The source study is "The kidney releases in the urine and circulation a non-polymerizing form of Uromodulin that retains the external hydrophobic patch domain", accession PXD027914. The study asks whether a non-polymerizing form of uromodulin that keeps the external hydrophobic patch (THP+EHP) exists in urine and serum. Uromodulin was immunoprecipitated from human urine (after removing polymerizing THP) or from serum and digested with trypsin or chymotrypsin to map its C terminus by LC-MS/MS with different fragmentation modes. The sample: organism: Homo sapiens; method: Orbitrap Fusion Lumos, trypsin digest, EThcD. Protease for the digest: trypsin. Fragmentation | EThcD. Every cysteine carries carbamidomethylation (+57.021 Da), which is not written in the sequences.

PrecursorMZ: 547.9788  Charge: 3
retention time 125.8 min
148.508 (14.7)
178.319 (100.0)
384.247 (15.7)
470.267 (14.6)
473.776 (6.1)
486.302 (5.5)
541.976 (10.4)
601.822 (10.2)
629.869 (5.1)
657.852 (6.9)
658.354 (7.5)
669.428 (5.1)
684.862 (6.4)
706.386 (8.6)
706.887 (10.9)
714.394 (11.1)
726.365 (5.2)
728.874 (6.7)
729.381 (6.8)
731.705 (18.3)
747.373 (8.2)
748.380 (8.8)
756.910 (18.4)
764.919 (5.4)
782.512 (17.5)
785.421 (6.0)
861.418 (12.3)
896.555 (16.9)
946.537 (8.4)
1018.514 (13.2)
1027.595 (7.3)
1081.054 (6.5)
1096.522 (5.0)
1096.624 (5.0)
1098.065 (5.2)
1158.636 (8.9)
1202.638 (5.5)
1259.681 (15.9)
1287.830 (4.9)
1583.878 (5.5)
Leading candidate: LTLPNILNMMTKPR
Estimated probability: 99%
Modifications: none | Theoretical neutral mass: 1640.9106 Da | Backbone bonds with an ion: 9 of 13 | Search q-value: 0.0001 | Order not fixed by the main ion series: P4-I6, K12-R14
Fragment matches: 657.852 y11 2+, 714.394 y12 2+ +L, 764.919 y13 2+ +T, 384.247 z3 +KPR, 747.373 z6 +MMT, 861.418 z7 +N, 706.386 z12 2+, 756.910 z13 2+ +T, 669.428 c6, 782.512 c7 +L, 896.555 c8 +N, 1027.595 c9 +M, 1158.636 c10 +M, 1259.681 c11 +T, 486.302 z4+H, 748.380 z6+H, 1202.638 z10+H, 541.976 precursor-H2O 3+, 658.354 y11 2+ isotope, 706.887 z12 2+ isotope